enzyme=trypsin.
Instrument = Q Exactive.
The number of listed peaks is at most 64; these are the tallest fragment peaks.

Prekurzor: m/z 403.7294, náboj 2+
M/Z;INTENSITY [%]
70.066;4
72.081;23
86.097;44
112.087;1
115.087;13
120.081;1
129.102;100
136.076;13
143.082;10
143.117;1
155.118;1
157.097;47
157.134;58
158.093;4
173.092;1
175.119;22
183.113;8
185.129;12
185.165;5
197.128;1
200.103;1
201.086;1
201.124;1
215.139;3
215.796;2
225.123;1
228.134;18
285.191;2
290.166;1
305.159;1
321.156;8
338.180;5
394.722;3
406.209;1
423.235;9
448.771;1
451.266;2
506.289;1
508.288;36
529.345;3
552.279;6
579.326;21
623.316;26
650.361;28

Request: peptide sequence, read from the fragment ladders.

The precursor at m/z 403.7294 with charge 2+ has a neutral mass of 805.444 Da.

Starting from water plus a proton (19.018), the y series reads from the C-terminus:
y1 175.119: +156.101 = R
y2 338.180: +163.061 = Y
y3 451.266: +113.086 = L/I
y4 508.288: +57.022 = G
y5 579.326: +71.038 = A
y6 650.361: +71.035 = A
End of the y ladder to MH+: 156.09 = tentatively R, or G + V, order unknown

b-ion ladder, read starting at the N-terminus, from a single proton (1.007):
b(n) 157.097: +156.090 = tentatively R, or G + V, order unknown
b(n) 228.134: +71.037 = A

Result: [156.090]AAGLYR, incomplete where a mass is shown. Any L could be I.

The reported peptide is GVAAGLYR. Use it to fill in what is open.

156.090 = GV (calculated 156.090)
Its calculated mass is 805.445 Da, and the precursor gives 805.444.

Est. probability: 0.99
Marked peaks:
m/z 129.102: a2
m/z 157.097: b2
m/z 86.097: imm(L/I)
m/z 508.288: y4
m/z 650.361: y6
m/z 72.081: imm(V)
m/z 175.119: y1
m/z 579.326: y5
m/z 228.134: b3
m/z 115.087: int. AA-CO
m/z 136.076: imm(Y)
m/z 143.082: int. AA
m/z 321.156: y2-NH3
m/z 338.180: y2
m/z 158.093: y1-NH3
m/z 394.722: precursor-H2O(2+)
m/z 451.266: y3
m/z 200.103: int. AAG
m/z 112.087: imm(R-NH3)
m/z 290.166: y5(2+)